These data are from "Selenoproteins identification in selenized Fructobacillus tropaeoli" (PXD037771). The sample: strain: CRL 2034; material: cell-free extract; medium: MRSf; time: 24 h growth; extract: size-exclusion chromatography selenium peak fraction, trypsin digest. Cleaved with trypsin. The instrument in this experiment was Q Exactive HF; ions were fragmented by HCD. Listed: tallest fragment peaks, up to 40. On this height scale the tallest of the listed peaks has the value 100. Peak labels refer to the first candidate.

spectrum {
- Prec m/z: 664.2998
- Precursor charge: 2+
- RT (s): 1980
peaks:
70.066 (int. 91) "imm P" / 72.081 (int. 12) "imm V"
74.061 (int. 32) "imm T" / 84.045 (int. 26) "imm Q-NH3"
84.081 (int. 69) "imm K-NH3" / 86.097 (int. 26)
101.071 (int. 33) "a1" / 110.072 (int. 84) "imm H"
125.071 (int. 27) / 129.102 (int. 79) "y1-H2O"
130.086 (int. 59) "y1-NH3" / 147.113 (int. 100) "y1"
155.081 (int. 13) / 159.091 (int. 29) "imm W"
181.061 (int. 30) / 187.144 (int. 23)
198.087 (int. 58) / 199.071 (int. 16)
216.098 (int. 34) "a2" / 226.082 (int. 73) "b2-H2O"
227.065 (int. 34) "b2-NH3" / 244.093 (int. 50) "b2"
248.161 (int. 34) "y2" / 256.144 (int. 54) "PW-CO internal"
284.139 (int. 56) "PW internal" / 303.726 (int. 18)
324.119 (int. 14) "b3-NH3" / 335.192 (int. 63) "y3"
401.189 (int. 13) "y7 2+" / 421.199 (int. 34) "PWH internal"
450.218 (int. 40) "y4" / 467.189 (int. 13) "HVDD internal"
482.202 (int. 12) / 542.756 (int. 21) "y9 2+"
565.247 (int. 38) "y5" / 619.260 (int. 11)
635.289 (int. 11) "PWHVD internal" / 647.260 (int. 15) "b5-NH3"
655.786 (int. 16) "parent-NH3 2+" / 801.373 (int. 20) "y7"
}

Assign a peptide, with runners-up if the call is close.
QDPWHVDDSTK (0.99)

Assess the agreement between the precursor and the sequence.
The calculated m/z comes out at 664.2993, for an error of +0.8 ppm.